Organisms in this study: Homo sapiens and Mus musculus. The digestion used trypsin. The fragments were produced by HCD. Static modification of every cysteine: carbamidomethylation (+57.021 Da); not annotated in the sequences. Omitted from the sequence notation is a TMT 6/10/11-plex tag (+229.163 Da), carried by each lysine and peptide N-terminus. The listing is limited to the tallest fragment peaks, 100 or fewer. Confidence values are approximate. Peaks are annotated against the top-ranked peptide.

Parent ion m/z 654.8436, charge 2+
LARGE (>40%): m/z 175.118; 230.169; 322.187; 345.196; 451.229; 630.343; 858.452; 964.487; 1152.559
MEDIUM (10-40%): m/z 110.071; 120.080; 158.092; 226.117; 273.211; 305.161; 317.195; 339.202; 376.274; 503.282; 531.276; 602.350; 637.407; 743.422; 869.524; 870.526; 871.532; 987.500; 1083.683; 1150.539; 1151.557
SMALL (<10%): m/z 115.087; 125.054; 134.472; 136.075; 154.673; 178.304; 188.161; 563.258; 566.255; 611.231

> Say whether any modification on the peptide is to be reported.
Yes. The peptide carries the following: deamidation on N5.

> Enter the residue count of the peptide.
8 residues.

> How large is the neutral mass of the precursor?
Take the m/z, subtract 1.00728, multiply what remains by 2, and you get 1307.673 Da.

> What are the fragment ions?
120.08 imm F
158.09 y(1)-NH3
175.12 y(1)
230.17 cleaved tag
305.16 y(2)-NH3
322.19 y(2)
345.20 b(1)
451.23 y(3)
503.28 a(2)
531.28 b(2)
566.26 y(4)
602.35 a(3)
630.34 b(3)
743.42 b(4)
858.45 b(5)
964.49 y(7)
987.50 b(6)

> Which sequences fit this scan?
DWVLN(deam)EFR
Estimated confidence: 99%

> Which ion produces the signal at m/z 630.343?
The ion at m/z 630.343 is b(3), corresponding to the first 3 residues (DWV), charge 1+.

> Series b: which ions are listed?
b1, b2, b3, b4, b5 and b6.

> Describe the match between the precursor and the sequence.
theoretical_mz=654.8429; error=+1.0 ppm.